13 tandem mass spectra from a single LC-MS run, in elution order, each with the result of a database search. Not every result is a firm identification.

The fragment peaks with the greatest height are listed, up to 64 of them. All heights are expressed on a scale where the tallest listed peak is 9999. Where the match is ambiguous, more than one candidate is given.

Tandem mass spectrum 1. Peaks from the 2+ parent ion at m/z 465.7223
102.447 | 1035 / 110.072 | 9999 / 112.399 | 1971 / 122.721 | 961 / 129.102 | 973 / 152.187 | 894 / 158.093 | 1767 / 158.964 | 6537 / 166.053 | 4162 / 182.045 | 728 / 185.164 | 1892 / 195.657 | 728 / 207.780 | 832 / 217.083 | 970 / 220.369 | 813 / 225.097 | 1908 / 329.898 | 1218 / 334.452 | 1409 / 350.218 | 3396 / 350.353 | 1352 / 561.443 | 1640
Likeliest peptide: VIHSVNDM(+15.99)
Conf.: less likely, 25%
Lower-ranked matches: -
Fragment annotation: 110.07 -> imm. H, 166.05 -> y1, 185.16 -> a2, 217.08 -> y2-CH4SO, 225.10 -> internal HS, 350.22 -> b3

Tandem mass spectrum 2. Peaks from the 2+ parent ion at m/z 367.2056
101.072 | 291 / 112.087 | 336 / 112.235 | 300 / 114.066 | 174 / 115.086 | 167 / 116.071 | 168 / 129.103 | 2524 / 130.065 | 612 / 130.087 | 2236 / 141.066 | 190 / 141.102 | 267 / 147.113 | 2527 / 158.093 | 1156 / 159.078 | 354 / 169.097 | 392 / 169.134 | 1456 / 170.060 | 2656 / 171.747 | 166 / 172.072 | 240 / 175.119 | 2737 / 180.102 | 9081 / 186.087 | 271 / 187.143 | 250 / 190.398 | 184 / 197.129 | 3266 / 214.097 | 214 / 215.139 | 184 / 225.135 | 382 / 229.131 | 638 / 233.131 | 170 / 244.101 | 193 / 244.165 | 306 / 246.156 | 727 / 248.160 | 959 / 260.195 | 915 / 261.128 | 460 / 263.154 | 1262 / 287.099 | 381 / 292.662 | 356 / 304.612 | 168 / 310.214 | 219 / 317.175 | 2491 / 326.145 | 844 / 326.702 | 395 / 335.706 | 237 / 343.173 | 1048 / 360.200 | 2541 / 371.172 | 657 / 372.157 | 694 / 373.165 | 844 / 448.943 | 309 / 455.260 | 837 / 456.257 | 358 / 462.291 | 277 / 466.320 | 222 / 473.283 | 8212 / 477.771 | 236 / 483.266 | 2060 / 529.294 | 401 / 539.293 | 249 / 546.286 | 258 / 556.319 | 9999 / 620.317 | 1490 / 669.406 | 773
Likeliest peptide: IM(+15.99)GAVAR
Conf.: more likely than not, 65%
Lower-ranked matches: -
Fragment annotation: 112.09 -> imm. R-NH3, 158.09 -> y1-NH3, 175.12 -> y1, 197.13 -> b2-CH4SO, 229.13 -> y2-NH3, 233.13 -> a2, 246.16 -> y2, 261.13 -> b2, 371.17 -> b4-H2O, 456.26 -> y5-NH3, 473.28 -> y5, 556.32 -> y6-CH4SO, 620.32 -> y6

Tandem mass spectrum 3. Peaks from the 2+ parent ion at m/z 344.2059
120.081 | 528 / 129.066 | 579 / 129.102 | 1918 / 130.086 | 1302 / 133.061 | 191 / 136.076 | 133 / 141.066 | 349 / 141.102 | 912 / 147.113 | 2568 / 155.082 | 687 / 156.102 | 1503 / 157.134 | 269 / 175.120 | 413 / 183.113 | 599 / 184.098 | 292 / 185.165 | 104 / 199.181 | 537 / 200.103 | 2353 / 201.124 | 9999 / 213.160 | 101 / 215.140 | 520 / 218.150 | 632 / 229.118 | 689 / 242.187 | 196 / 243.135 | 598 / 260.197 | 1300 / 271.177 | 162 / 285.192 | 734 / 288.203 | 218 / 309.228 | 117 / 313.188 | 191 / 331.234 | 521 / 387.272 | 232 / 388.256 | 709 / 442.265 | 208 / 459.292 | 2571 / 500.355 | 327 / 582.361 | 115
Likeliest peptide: DIAGALK
Conf.: highly likely, 90%
Lower-ranked matches: -
Elemental formula: C30H54N8O10
Cleavages seen: 5 of 6
From protein: Uncharacterized protein (TPE_0926, S5ZLG8)
Order not fixed by the main ion series: D1-I2
Fragment annotation: 129.07 -> internal AG, 129.10 -> y1-H2O, 130.09 -> y1-NH3, 147.11 -> y1, 200.10 -> internal AGA, 201.12 -> a2, 229.12 -> b2, 242.19 -> y2-H2O, 260.20 -> y2, 313.19 -> internal IAGA, 331.23 -> y3, 388.26 -> y4, 442.27 -> y5-NH3, 459.29 -> y5

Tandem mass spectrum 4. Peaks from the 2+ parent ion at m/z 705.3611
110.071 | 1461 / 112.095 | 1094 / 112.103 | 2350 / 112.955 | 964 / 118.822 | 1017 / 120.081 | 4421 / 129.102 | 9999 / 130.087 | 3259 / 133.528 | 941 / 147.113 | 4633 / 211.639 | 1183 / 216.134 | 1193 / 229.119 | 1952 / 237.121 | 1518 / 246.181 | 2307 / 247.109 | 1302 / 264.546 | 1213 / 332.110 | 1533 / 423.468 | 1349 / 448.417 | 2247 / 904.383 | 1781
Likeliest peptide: unidentified

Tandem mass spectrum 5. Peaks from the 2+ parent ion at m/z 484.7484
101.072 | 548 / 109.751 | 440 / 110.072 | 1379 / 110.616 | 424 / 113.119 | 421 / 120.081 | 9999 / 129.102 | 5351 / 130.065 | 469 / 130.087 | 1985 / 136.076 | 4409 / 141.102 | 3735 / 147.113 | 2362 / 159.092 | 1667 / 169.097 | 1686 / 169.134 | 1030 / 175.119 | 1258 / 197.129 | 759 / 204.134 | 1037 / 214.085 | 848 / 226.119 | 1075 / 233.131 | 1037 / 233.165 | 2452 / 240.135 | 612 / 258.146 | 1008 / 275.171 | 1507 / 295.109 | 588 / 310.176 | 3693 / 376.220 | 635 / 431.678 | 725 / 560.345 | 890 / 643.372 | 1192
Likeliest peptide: no peptide assigned

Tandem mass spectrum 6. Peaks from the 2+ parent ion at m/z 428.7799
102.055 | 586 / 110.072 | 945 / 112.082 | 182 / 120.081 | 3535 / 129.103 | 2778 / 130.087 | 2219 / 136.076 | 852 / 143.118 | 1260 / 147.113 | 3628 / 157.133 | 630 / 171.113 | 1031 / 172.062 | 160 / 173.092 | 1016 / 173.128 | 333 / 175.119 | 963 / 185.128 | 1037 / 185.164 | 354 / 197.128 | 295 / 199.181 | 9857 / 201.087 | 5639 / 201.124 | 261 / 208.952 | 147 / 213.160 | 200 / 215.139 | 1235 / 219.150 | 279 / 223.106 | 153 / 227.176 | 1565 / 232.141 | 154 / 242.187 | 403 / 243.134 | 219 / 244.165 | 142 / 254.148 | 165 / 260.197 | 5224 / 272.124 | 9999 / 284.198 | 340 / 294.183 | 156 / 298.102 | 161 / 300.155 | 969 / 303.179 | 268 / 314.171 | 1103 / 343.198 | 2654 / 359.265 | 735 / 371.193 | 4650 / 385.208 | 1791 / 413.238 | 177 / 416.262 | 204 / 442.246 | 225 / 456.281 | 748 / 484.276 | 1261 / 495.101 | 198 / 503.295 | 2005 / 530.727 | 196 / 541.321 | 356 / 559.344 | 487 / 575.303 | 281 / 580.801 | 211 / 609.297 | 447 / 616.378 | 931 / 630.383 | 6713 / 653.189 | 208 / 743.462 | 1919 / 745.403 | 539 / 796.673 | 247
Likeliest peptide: LLAEAVIK
Conf.: highly likely, 90%
Lower-ranked matches: -
Elemental formula: C40H73N9O11
Cleavages seen: 6 of 7
From protein: Uncharacterized protein (TPE_1919, S6A0W0)
Order not fixed by the main ion series: E4-A5
Fragment annotation: 102.06 -> imm. E, 129.10 -> y1-H2O, 130.09 -> y1-NH3, 147.11 -> y1, 199.18 -> a2, 227.18 -> b2, 242.19 -> y2-H2O, 260.20 -> y2, 272.12 -> internal AEA, 300.16 -> internal EAV, 314.17 -> internal LAE, 359.27 -> y3, 371.19 -> internal AEAV, 385.21 -> internal LAEA, 559.34 -> y5, 630.38 -> y6, 743.46 -> y7
Probably co-isolated: LGLEADLK, charge 2, m/z 429.75; its peaks: 171.11 -> b2, 284.20 -> b3, 413.24 -> b4, 484.28 -> b5, 575.30 -> y5

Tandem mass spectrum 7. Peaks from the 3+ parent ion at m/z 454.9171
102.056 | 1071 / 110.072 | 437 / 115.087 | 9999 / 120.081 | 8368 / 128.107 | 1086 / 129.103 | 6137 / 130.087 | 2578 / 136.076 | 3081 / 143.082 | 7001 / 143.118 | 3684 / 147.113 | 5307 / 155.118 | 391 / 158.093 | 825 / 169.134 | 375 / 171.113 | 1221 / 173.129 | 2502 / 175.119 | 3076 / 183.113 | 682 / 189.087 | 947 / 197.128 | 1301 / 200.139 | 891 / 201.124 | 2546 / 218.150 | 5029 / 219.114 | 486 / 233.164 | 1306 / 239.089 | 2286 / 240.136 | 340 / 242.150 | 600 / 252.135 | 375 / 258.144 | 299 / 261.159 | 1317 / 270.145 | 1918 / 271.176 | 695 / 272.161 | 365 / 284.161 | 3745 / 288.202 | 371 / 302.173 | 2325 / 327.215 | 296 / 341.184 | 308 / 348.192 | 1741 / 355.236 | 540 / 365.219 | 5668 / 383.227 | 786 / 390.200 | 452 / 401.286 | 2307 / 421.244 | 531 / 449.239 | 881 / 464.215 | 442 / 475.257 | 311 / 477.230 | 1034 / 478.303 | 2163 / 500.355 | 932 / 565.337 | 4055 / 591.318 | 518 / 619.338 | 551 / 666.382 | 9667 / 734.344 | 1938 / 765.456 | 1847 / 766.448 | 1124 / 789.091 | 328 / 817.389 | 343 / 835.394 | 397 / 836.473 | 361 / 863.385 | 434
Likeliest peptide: GIRYEDEVIIR
Conf.: highly likely, 90%
Lower-ranked matches: -
Elemental formula: C60H99N17O19
Cleavages seen: 7 of 10
From protein: Large ribosomal subunit protein uL6 (rplF, S5ZR12)
Order not fixed by the main ion series: G1-I2, Y4-D6
Fragment annotation: 102.06 -> imm. E, 136.08 -> imm. Y, 143.12 -> a2, 158.09 -> y1-NH3, 171.11 -> b2, 175.12 -> y1, 271.18 -> y2-NH3, 288.20 -> y2, 327.22 -> b3, 401.29 -> y3, 449.24 -> precursor-NH3³⁺, 500.36 -> y4, 734.34 -> b6, 835.39 -> a7, 863.39 -> b7
Probably co-isolated: AAVTSLFAK, charge 2, m/z 454.27; its peaks: 143.08 -> b2, 147.11 -> y1, 218.15 -> y2, 242.15 -> b3, 365.22 -> y3, 478.30 -> y4, 565.34 -> y5, 666.38 -> y6

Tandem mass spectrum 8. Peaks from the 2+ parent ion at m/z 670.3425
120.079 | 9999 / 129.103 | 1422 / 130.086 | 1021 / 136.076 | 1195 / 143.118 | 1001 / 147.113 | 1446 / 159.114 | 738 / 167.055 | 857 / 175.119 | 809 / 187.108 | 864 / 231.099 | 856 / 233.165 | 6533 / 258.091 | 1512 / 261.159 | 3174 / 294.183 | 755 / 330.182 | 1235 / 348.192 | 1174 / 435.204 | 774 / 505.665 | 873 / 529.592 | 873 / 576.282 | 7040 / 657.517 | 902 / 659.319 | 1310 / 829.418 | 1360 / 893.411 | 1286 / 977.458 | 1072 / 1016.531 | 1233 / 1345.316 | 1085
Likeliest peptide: IFSVAVM(+15.99)PC(+57.02)TAK
Conf.: highly likely, 90%
Lower-ranked matches: -
Elemental formula: C59H98N14O17S2
Cleavages seen: 4 of 11
From protein: Hydrogenase, Fe-only (TPE_0919, S5ZTE2)
Order not fixed by the main ion series: I1-F2, V4-M7, P8-A11
Fragment annotation: 120.08 -> imm. F, 129.10 -> y1-H2O, 130.09 -> y1-NH3, 147.11 -> y1, 159.11 -> internal SV-CO, 187.11 -> internal SV, 233.17 -> a2, 258.09 -> internal PC(+57.02), 261.16 -> b2, 330.18 -> b3-H2O, 348.19 -> b3, 576.28 -> y5, 659.32 -> y6-CH4SO

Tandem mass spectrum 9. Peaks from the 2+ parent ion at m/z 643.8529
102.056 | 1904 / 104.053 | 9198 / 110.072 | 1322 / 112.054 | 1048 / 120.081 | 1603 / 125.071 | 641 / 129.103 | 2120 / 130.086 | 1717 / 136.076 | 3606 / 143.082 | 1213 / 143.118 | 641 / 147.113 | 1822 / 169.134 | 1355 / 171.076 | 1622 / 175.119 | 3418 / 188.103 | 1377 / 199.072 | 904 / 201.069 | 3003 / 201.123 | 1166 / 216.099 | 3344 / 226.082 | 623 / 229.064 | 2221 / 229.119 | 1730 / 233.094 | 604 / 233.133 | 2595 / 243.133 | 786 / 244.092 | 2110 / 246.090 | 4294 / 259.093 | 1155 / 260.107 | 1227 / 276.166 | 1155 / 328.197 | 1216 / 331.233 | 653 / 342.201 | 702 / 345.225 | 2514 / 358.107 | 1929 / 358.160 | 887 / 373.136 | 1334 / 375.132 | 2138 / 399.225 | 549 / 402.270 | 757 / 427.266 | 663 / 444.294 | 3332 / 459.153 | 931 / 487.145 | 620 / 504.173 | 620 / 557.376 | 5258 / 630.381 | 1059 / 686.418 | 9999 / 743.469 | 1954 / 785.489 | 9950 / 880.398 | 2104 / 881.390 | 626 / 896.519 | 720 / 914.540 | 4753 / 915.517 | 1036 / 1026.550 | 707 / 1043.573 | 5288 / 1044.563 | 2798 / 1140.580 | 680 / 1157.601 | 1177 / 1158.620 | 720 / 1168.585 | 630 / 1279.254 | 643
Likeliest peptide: NTNDVLEVAAIK
Conf.: highly likely, 85%
Lower-ranked matches: -
Elemental formula: C55H95N15O20
Cleavages seen: 6 of 11
From protein: Uncharacterized protein (TPE_0320, S6A2M9)
Order not fixed by the main ion series: N1-T2, N3-V5, E7-V8, A10-I11
Fragment annotation: 102.06 -> imm. E, 129.10 -> y1-H2O, 130.09 -> y1-NH3, 147.11 -> y1, 188.10 -> a2, 199.07 -> b2-NH3, 216.10 -> b2, 331.23 -> y3, 402.27 -> y4, 630.38 -> y6, 743.47 -> y7, 1140.58 -> b11

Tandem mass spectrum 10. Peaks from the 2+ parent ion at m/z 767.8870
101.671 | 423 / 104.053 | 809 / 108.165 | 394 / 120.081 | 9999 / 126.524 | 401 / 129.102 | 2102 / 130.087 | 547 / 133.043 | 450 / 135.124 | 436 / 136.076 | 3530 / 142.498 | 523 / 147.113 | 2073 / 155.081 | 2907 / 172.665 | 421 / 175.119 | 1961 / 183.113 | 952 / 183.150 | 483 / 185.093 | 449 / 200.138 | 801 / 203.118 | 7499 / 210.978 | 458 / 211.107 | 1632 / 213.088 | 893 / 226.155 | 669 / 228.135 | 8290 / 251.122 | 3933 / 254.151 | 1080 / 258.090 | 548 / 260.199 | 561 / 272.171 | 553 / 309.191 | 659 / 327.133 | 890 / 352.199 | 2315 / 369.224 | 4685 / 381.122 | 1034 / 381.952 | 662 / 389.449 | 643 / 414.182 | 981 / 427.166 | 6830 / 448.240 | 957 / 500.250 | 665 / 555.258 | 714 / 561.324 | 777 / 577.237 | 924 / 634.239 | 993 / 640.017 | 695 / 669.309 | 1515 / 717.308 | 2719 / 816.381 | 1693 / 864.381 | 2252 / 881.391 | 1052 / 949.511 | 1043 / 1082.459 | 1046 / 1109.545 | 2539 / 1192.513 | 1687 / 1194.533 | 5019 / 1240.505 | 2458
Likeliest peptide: LNLPDEYEITAEK
Conf.: highly likely, 90%
Lower-ranked matches: -
Elemental formula: C68H107N15O25
Cleavages seen: 4 of 12
From protein: Putative nickel insertion protein (TPE_0826, S5ZL69)
Order not fixed by the main ion series: L1-N2, L3-E8, T10-E12
Fragment annotation: 129.10 -> y1-H2O, 130.09 -> y1-NH3, 136.08 -> imm. Y, 147.11 -> y1, 200.14 -> a2, 211.11 -> b2-NH3, 228.14 -> b2, 448.24 -> y4, 561.32 -> y5, 634.24 -> internal PDEYE

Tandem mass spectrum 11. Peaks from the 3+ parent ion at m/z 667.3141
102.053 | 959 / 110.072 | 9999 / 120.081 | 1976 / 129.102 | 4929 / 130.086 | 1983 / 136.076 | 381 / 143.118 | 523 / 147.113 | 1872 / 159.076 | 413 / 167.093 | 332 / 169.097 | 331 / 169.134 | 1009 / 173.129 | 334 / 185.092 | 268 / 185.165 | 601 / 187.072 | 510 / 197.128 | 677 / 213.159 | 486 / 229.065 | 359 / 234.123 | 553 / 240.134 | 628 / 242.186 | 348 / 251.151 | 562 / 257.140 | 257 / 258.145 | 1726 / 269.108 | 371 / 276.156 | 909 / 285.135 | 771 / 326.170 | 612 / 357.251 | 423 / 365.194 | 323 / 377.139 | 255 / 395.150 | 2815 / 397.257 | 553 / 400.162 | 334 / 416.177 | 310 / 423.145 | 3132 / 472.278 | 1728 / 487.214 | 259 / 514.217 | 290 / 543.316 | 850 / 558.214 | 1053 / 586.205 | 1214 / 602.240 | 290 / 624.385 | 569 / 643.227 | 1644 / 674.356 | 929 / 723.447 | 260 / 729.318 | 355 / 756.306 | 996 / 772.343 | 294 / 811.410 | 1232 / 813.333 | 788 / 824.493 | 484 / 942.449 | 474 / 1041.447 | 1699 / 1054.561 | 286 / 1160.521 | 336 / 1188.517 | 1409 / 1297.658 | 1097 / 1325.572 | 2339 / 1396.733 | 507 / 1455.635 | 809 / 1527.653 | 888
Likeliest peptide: no peptide assigned

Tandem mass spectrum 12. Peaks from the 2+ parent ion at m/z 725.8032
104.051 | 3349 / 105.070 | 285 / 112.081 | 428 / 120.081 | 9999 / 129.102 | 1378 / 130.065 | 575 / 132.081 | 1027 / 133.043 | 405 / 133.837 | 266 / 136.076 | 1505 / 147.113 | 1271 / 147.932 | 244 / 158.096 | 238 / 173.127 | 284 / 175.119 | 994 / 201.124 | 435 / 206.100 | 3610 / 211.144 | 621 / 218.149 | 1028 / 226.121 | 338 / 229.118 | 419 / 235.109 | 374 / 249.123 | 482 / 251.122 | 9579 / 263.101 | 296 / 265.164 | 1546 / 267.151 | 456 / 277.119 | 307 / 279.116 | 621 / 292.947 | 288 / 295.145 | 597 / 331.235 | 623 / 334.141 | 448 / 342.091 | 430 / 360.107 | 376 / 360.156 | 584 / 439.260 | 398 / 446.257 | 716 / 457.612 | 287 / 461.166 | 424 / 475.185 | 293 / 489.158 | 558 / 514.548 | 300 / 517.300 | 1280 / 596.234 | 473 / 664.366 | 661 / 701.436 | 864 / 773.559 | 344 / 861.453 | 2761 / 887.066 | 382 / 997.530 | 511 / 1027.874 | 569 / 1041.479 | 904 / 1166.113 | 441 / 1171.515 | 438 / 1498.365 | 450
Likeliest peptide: unassigned

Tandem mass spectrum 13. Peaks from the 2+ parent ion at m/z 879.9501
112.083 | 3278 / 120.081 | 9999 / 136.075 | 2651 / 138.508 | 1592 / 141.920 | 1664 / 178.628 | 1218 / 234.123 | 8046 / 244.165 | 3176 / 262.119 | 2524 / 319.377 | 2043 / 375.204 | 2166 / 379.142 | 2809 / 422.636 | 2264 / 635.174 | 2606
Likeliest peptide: NFLTSSNFLC(+57.02)AFIPK
Conf.: about even, 60%
Lower-ranked matches: -
Fragment annotation: 120.08 -> imm. F, 234.12 -> a2, 244.17 -> y2, 262.12 -> b2, 375.20 -> b3, 379.14 -> internal C(+57.02)AF

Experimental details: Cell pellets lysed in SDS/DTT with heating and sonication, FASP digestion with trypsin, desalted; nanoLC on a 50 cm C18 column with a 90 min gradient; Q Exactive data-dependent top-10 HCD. The sample: organism: Treponema pedis; material: cell pellet. Protease for the digest: trypsin. Instrument: Q Exactive.